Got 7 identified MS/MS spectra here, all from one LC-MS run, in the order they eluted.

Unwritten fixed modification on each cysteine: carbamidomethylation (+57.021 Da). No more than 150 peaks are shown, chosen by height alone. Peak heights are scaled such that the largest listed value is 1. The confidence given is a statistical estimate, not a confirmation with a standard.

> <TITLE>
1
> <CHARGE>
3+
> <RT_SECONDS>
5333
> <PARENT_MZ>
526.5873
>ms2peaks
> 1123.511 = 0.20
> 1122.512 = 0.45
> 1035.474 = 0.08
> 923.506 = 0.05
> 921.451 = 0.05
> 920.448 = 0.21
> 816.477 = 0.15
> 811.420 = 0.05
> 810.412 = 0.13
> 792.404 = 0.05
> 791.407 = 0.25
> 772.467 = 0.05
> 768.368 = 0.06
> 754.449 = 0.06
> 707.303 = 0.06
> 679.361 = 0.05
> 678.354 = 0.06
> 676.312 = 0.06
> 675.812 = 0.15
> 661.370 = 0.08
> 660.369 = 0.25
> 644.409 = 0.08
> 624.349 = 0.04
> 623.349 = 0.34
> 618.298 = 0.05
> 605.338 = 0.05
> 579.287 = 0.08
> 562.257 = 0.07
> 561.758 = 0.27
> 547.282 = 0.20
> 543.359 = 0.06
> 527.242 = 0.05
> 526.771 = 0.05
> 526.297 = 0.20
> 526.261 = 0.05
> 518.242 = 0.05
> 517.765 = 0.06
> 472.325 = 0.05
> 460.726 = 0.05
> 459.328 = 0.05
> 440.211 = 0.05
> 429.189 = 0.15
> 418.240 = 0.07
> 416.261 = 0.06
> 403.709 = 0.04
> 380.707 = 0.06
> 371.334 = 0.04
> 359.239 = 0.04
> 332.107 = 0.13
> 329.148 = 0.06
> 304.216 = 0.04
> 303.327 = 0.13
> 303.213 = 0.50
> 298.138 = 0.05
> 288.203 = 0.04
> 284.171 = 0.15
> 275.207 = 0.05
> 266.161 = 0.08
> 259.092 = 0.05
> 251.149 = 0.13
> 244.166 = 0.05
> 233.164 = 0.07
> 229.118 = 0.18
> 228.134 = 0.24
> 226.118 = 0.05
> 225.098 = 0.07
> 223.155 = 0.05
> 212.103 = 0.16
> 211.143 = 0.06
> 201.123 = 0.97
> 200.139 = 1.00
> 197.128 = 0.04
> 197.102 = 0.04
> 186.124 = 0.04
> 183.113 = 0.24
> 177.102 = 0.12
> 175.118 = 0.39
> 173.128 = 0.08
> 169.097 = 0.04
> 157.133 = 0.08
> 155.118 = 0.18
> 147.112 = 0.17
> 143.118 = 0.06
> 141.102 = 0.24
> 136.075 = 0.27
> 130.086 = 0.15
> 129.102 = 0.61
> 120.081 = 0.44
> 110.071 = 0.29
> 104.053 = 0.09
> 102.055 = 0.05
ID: NIDISDEMLEDKR (prob. 99%)
Share of listed intensity explained: 39%
Fragment matches:
- y1, 175.118
- y2, 303.213
- y3, 418.240
- y4, 547.282
- y5, 660.369
- y6, 791.407
- y7, 920.448
- y7²⁺, 460.726
- y8, 1035.474
- y8²⁺, 518.242
- y9, 1122.512
- y9²⁺, 561.758
- y10²⁺, 618.298
- y11²⁺, 675.812
- b2, 228.134
- a2, 200.139
- int SDE, 332.107
- Imm-E, 102.055
- Imm-M, 104.053
- y2+i, 304.216
- y9²⁺+i, 562.257
- y5+i, 661.370
- y11²⁺+i, 676.312
- y6+i, 792.404
- y7+i, 921.451
- y9+i, 1123.511

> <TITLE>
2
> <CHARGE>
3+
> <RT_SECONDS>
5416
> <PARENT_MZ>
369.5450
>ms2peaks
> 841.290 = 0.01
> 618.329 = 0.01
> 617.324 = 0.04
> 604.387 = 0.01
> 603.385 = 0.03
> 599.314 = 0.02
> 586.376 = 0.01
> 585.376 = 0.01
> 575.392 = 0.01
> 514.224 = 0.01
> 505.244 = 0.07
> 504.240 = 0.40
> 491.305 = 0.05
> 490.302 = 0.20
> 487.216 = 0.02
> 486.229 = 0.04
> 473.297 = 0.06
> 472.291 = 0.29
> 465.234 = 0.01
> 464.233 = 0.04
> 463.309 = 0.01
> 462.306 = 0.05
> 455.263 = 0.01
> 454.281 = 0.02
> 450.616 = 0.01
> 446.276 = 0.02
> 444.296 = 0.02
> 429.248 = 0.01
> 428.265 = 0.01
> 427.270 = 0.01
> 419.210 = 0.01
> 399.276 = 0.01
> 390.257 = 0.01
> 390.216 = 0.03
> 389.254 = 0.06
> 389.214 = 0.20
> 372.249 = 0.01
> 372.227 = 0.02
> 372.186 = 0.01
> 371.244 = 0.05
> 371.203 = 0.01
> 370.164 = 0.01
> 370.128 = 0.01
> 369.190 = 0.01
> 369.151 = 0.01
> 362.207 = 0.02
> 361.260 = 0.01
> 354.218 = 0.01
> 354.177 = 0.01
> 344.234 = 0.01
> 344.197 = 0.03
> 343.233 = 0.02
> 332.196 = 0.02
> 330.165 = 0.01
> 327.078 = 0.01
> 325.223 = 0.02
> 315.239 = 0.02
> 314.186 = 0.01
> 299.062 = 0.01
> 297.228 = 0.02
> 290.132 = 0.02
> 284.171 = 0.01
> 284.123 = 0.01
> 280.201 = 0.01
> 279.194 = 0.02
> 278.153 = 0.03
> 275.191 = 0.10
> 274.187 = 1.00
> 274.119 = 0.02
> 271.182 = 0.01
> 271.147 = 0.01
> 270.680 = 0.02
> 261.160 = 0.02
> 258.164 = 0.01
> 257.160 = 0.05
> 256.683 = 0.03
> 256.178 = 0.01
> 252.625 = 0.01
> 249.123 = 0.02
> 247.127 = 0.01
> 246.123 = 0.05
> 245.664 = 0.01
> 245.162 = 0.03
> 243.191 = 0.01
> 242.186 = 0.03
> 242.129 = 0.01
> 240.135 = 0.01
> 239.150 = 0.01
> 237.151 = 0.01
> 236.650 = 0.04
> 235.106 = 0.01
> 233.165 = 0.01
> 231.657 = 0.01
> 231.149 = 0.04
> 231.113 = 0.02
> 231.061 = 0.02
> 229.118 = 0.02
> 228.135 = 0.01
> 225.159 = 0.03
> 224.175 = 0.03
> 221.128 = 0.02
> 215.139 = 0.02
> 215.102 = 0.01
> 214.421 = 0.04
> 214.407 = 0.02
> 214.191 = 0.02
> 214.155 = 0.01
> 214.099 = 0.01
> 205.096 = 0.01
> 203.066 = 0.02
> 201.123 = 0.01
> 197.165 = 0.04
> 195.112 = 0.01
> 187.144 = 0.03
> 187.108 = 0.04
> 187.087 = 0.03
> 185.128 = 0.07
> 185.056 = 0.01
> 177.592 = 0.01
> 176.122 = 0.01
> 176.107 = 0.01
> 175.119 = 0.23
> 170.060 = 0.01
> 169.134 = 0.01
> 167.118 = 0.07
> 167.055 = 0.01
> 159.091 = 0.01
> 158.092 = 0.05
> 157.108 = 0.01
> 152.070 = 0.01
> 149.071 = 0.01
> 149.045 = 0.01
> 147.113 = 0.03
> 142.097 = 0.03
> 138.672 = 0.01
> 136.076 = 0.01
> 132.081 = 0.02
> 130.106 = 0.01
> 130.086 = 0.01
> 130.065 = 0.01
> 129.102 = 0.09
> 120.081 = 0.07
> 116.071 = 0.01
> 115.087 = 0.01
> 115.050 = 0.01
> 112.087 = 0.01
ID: KLFTLDDVR (prob. 99%)
Share of listed intensity explained: 75%
Fragment matches:
- y1, 175.119
- y2, 274.187
- y3, 389.214
- y3²⁺, 195.112
- y4, 504.240
- y4²⁺, 252.625
- y5, 617.324
- b2, 242.186
- b3, 389.254
- b4, 490.302
- b5, 603.385
- y1-H2O, 157.108
- y1-NH3, 158.092
- y2-H2O, 256.178
- y2-NH3, 257.160
- y3-H2O, 371.203
- y3-NH3, 372.186
- y4-H2O, 486.229
- y4-NH3, 487.216
- y5-H2O, 599.314
- b2-H2O, 224.175
- b2-NH3, 225.159
- b3-H2O, 371.244
- b3-NH3, 372.227
- b4-H2O, 472.291
- b4-H2O²⁺, 236.650
- b5-H2O, 585.376
- a2, 214.191
- a3, 361.260
- a4, 462.306
- a5, 575.392
- int DV-CO, 187.108
- int TL-CO, 187.144
- int LD-CO, 201.123
- int DD-CO, 203.066
- int DV, 215.102
- int TL, 215.139
- int FT-CO, 221.128
- int LD, 229.118
- int DD, 231.061
- int FT-H2O, 231.113
- int LF-CO, 233.165
- int FT, 249.123
- int LF, 261.160
- int TLD, 330.165
- int LFT-H2O, 344.197
- int LFT, 362.207
- Imm-R-NH3, 112.087
- Imm-F, 120.081
- y1+i, 176.122
- b4-H2O²⁺+i, 237.151
- b2+i, 243.191
- y2-NH3+i, 258.164
- y2+i, 275.191
- b3-H2O+i, 372.249
- y3+i, 390.216
- b3+i, 390.257
- a4+i, 463.309
- b4-H2O+i, 473.297
- b4+i, 491.305
- y4+i, 505.244
- b5-H2O+i, 586.376
- b5+i, 604.387
- y5+i, 618.329

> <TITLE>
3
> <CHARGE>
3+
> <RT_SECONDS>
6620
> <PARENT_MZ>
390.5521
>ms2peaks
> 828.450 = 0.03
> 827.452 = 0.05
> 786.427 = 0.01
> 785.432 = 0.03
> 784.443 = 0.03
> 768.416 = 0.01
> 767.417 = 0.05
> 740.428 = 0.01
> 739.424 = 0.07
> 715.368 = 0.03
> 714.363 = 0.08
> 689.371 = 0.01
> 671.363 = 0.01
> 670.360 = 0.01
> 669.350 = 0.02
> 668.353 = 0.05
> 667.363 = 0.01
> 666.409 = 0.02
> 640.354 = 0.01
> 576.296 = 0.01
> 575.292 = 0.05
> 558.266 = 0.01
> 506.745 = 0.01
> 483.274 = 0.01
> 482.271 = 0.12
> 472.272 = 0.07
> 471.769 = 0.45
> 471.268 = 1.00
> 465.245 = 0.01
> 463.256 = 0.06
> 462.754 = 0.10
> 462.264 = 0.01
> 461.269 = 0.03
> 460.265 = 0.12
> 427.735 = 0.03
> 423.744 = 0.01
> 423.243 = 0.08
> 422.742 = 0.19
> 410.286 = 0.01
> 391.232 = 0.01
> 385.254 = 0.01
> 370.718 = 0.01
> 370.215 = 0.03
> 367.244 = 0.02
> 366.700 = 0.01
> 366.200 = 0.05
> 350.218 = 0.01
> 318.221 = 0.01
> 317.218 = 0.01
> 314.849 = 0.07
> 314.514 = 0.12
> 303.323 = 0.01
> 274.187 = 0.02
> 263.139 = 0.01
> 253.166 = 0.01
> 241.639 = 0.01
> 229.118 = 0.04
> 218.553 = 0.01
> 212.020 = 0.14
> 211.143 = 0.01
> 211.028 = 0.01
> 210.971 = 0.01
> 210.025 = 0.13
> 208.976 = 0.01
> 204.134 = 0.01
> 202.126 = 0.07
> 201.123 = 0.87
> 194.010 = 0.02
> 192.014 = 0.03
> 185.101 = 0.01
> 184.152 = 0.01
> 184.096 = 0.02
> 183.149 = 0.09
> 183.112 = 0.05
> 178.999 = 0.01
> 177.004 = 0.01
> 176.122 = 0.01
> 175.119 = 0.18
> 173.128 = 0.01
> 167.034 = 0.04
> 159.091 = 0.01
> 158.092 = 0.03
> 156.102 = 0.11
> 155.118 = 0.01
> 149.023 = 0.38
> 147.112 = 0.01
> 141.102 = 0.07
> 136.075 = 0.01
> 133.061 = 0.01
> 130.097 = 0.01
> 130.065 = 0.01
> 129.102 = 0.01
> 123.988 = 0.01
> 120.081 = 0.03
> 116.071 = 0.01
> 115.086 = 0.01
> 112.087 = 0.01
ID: DIPIRDWVR (prob. 99%)
Share of listed intensity explained: 73%
Fragment matches:
- y1, 175.119
- y2, 274.187
- y3, 460.265
- y4, 575.292
- y5²⁺, 366.200
- y6²⁺, 422.742
- y7²⁺, 471.268
- y7³⁺, 314.514
- b2, 229.118
- y1-NH3, 158.092
- y4-NH3, 558.266
- y5-NH3, 714.363
- y6-NH3, 827.452
- y7-H2O²⁺, 462.264
- y7-NH3²⁺, 462.754
- a2, 201.123
- int IP-CO, 183.149
- int IP, 211.143
- int PIR, 367.244
- int PIRD, 482.271
- int PIRDW, 668.353
- int PIRDWV, 767.417
- Imm-R-NH3, 112.087
- Imm-W, 159.091
- y1+i, 176.122
- int IP-CO+i, 184.152
- a2+i, 202.126
- y7³⁺+i, 314.849
- y5²⁺+i, 366.700
- y6²⁺+i, 423.243
- y6²⁺+2i, 423.744
- y3+i, 461.269
- y7-NH3²⁺+i, 463.256
- y7²⁺+i, 471.769
- y7²⁺+2i, 472.272
- int PIRD+i, 483.274
- y4+i, 576.296
- int PIRDW+i, 669.350
- y5-NH3+i, 715.368
- int PIRDWV+i, 768.416
- y6-NH3+i, 828.450

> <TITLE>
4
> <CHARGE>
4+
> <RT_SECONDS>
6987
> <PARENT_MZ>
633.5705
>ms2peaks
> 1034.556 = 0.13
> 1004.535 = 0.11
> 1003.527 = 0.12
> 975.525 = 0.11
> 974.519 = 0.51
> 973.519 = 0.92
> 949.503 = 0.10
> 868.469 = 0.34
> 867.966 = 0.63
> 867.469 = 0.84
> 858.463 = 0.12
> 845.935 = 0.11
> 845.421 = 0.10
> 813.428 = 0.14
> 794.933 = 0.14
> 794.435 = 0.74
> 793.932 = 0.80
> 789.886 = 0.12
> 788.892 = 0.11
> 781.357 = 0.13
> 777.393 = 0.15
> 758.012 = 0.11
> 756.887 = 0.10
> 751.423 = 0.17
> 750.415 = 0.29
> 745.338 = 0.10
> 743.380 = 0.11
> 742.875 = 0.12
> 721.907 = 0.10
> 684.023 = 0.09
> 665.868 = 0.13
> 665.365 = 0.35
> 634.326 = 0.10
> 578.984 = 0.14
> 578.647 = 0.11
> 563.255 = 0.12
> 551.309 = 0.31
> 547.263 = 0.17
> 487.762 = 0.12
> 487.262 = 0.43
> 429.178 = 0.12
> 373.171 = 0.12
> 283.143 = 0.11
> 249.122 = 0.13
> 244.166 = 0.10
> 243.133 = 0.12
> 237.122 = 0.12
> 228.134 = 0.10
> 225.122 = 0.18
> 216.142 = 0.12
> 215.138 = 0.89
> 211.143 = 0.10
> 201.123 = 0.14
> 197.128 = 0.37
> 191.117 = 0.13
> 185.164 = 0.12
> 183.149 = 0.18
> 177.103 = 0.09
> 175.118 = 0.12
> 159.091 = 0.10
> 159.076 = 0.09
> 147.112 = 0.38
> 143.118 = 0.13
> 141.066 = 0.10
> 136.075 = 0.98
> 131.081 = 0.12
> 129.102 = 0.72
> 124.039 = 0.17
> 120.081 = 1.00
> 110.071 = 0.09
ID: ELGM(ox)STYFSGIDIKPGRPTNFGK (prob. 90%)
Share of listed intensity explained: 70%
Fragment matches:
- y1, 147.112
- y9, 973.519
- y9²⁺, 487.262
- y10²⁺, 551.309
- y12²⁺, 665.365
- y13²⁺, 721.907
- y14²⁺, 750.415
- y15²⁺, 793.932
- y16²⁺, 867.469
- y16³⁺, 578.647
- b2, 243.133
- y1-H2O, 129.102
- y8-H2O, 858.463
- b2-H2O, 225.122
- b4-H2O, 429.178
- a2, 215.138
- int SGID, 373.171
- Imm-F, 120.081
- Imm-Y, 136.075
- a2+i, 216.142
- y9²⁺+i, 487.762
- y16³⁺+i, 578.984
- y12²⁺+i, 665.868
- y15²⁺+i, 794.435
- y15²⁺+2i, 794.933
- y16²⁺+i, 867.966
- y16²⁺+2i, 868.469
- y9+i, 974.519
- y9+2i, 975.525

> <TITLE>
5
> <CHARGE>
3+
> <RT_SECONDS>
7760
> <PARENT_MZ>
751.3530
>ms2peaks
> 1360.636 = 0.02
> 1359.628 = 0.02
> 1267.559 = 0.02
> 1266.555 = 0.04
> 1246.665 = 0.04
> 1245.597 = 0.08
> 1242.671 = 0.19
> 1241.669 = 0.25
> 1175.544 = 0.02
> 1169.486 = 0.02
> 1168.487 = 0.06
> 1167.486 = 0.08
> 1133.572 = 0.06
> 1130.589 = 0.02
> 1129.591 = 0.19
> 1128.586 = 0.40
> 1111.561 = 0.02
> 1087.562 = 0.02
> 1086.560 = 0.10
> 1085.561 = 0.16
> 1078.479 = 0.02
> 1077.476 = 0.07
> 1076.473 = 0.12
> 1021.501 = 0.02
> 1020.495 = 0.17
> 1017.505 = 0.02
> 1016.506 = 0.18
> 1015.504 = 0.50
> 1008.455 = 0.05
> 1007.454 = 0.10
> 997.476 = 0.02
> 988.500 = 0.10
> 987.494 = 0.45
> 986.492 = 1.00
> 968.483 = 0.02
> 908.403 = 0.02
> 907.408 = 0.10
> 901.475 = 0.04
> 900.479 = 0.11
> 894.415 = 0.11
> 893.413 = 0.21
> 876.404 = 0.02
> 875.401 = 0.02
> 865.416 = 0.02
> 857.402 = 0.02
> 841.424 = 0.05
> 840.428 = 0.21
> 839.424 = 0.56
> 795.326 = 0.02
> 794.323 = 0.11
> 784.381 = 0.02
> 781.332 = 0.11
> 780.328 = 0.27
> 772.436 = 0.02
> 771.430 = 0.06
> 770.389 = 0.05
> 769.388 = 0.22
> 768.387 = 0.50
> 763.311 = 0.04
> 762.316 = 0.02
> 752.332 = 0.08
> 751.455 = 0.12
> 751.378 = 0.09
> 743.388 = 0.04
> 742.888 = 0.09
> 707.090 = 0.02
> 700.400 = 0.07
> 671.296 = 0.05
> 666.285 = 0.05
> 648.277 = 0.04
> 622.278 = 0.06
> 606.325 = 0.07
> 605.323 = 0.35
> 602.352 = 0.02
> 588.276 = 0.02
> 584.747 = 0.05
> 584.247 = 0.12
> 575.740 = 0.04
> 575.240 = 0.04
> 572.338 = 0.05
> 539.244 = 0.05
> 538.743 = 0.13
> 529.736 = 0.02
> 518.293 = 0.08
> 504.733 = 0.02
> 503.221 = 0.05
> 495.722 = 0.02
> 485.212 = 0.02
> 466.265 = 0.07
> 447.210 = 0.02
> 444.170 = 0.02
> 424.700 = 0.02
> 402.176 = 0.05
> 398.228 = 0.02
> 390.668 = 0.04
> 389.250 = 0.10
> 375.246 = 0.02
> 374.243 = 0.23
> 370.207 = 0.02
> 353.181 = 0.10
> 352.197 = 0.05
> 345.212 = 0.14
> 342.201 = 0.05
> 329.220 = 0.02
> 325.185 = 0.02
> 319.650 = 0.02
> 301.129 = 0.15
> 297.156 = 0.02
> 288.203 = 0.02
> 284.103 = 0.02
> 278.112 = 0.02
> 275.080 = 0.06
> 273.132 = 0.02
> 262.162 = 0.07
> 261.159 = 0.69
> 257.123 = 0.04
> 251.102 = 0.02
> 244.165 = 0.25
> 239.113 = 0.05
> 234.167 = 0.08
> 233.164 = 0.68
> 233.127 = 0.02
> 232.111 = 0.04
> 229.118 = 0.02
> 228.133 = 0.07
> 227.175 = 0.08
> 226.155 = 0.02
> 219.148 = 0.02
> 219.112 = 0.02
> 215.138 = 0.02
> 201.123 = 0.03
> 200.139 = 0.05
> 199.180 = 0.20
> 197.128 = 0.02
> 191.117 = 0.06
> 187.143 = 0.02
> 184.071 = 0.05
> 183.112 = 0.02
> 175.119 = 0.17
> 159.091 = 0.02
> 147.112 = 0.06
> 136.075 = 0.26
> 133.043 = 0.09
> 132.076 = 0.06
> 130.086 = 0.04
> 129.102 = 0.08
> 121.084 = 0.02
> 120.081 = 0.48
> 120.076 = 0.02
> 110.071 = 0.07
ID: YHTTYNINCVFAYSETLR (prob. 99%)
Share of listed intensity explained: 51%
Fragment matches:
- y1, 175.119
- y2, 288.203
- y3, 389.250
- y4, 518.293
- y5, 605.323
- y6, 768.387
- y7, 839.424
- y8, 986.492
- y9, 1085.561
- y10, 1245.597
- y11, 1359.628
- b2, 301.129
- b3, 402.176
- b4, 503.221
- b5, 666.285
- b6, 780.328
- b6²⁺, 390.668
- b7, 893.413
- b7²⁺, 447.210
- b8, 1007.454
- b9, 1167.486
- b9²⁺, 584.247
- b10, 1266.555
- y8-H2O, 968.483
- b4-H2O, 485.212
- b5-H2O, 648.277
- b6-H2O, 762.316
- b8-NH3²⁺, 495.722
- b9-H2O²⁺, 575.240
- a2, 273.132
- a6, 752.332
- a7, 865.416
- int TL-CO, 187.143
- int FA-CO, 191.117
- int TL-H2O, 197.128
- int NI-CO, 200.139
- int TL, 215.138
- int FA, 219.112
- int NI, 228.133
- int HT, 239.113
- int YS, 251.102
- int NC, 275.080
- int YN, 278.112
- Imm-H, 110.071
- Imm-F, 120.081
- Imm-C(cam), 133.043
- Imm-Y, 136.075
- Imm-F+i, 121.084
- b9-H2O²⁺+i, 575.740
- b9²⁺+i, 584.747
- y5+i, 606.325
- y6+i, 769.388
- y6+2i, 770.389
- b6+i, 781.332
- y7+i, 840.428
- y7+2i, 841.424
- b7+i, 894.415
- y8+i, 987.494
- y8+2i, 988.500
- b8+i, 1008.455
- y9+i, 1086.560
- y9+2i, 1087.562
- b9+i, 1168.487
- b9+2i, 1169.486
- b10+i, 1267.559
- y11+i, 1360.636

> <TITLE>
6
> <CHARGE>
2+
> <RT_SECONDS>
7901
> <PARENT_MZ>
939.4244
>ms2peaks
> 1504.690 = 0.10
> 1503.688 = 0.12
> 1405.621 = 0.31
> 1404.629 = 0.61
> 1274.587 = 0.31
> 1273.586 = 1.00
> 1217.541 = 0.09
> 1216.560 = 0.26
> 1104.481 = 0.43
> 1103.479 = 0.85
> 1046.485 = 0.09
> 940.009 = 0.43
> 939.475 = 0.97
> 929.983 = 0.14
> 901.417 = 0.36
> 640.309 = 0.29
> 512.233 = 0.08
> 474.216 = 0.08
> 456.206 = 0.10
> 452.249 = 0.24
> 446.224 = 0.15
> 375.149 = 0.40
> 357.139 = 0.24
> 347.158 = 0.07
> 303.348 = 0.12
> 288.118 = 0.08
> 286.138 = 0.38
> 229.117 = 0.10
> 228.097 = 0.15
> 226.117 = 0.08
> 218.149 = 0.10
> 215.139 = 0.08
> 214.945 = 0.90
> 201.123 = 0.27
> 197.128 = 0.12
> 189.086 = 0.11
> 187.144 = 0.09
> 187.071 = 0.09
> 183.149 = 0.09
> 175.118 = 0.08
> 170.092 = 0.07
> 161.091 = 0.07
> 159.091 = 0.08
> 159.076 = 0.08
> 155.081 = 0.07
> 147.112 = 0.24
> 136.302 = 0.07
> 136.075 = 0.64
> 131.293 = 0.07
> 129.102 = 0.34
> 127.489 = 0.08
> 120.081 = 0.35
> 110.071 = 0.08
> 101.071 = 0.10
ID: STGEVMGISDNFGMSFAK (prob. 99%)
Share of listed intensity explained: 64%
Fragment matches:
- y1, 147.112
- y2, 218.149
- y4, 452.249
- y6, 640.309
- y8, 901.417
- y10, 1103.479
- y11, 1216.560
- y12, 1273.586
- y13, 1404.629
- y14, 1503.688
- b2, 189.086
- b4, 375.149
- b5, 474.216
- y1-H2O, 129.102
- y2-NH3, 201.123
- b3-H2O, 228.097
- b4-H2O, 357.139
- b5-H2O, 456.206
- a2, 161.091
- a4, 347.158
- a5, 446.224
- int TG, 159.076
- int GE, 187.071
- int EV, 229.117
- int GEV, 286.138
- int TGE, 288.118
- Imm-F, 120.081
- y10+i, 1104.481
- y12+i, 1274.587
- y13+i, 1405.621
- y14+i, 1504.690

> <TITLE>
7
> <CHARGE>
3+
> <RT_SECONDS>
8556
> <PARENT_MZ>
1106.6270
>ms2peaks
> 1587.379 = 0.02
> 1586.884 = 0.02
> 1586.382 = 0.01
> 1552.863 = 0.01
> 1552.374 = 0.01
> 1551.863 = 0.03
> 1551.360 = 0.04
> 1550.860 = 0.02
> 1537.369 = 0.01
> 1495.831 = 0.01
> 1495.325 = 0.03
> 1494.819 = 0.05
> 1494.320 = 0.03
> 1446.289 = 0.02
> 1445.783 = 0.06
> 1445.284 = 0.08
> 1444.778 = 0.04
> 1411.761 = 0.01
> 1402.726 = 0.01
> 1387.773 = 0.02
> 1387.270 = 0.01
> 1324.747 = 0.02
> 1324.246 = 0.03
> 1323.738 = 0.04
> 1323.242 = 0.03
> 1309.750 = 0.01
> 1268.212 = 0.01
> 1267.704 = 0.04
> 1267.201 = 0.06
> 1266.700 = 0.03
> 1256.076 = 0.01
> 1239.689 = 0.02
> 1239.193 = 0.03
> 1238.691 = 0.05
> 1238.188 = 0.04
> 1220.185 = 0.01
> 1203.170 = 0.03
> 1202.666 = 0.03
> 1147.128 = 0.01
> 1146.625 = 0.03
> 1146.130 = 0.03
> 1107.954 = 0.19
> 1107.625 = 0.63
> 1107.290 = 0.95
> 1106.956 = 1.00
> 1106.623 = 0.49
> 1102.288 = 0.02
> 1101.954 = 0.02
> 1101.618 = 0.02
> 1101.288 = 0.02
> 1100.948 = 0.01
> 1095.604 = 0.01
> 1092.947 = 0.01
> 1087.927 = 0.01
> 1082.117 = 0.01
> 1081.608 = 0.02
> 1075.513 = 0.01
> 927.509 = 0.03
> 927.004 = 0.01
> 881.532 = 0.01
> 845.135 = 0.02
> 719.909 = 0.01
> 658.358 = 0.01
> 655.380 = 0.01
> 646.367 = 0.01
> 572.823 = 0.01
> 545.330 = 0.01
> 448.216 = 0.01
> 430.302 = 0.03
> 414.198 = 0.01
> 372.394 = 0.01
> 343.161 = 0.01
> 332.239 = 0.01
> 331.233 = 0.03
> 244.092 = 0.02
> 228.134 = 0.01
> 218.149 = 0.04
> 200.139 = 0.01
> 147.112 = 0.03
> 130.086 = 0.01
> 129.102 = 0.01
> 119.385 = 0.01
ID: IILRPASEGTGTIAGGAMRPVLELAGIQDVIAK (prob. 90%)
Share of listed intensity explained: 93%
Fragment matches:
- y1, 147.112
- y2, 218.149
- y3, 331.233
- y4, 430.302
- y5, 545.330
- y29²⁺, 1411.761
- b11, 1095.604
- b13, 1309.750
- b13²⁺, 655.380
- b19²⁺, 927.004
- b22²⁺, 1081.608
- b23²⁺, 1146.130
- b24²⁺, 1202.666
- b25²⁺, 1238.188
- b26²⁺, 1266.700
- b27²⁺, 1323.242
- b28²⁺, 1387.270
- b29²⁺, 1444.778
- b30²⁺, 1494.320
- b31²⁺, 1550.860
- b32²⁺, 1586.382
- y1-H2O, 129.102
- y1-NH3, 130.086
- y2-H2O, 200.139
- b13-H2O²⁺, 646.367
- precursor-NH3³⁺, 1100.948
- precursor³⁺, 1106.623
- int QD, 244.092
- int QDV, 343.161
- int GIQD, 414.198
- y3+i, 332.239
- b22²⁺+i, 1082.117
- precursor-NH3³⁺+i, 1101.288
- precursor-NH3³⁺+2i, 1101.618
- precursor-NH3³⁺+3i, 1101.954
- precursor³⁺+i, 1106.956
- precursor³⁺+2i, 1107.290
- precursor³⁺+3i, 1107.625
- b23²⁺+i, 1146.625
- b23²⁺+2i, 1147.128
- b24²⁺+i, 1203.170
- b25²⁺+i, 1238.691
- b25²⁺+2i, 1239.193
- b25²⁺+3i, 1239.689
- b26²⁺+i, 1267.201
- b26²⁺+2i, 1267.704
- b26²⁺+3i, 1268.212
- b27²⁺+i, 1323.738
- b27²⁺+2i, 1324.246
- b27²⁺+3i, 1324.747
- b28²⁺+i, 1387.773
- b29²⁺+i, 1445.284
- b29²⁺+2i, 1445.783
- b29²⁺+3i, 1446.289
- b30²⁺+i, 1494.819
- b30²⁺+2i, 1495.325
- b30²⁺+3i, 1495.831
- b31²⁺+i, 1551.360
- b31²⁺+2i, 1551.863
- b31²⁺+3i, 1552.374
- b32²⁺+i, 1586.884
- b32²⁺+2i, 1587.379

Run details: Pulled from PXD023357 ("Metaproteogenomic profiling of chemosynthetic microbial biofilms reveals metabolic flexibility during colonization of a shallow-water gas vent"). Proteolytic enzyme: trypsin.